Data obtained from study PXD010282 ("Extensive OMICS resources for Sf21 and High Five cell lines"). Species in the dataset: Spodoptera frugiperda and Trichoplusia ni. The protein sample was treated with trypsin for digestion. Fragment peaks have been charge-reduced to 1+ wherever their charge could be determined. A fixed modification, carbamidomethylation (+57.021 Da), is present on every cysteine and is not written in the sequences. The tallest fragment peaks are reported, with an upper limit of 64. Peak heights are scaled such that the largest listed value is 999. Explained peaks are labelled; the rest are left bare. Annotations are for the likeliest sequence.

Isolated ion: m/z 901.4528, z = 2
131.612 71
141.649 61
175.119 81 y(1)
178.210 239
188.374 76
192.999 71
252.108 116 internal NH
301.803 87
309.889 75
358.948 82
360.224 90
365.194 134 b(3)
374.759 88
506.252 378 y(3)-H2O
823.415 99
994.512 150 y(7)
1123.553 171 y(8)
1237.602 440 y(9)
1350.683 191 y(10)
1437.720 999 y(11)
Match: LNHSLNEQQITW[Oxidation]FR (confidence 0.35); something unlisted (confidence 0.65)
Precursor neutral mass: 1800.891 Da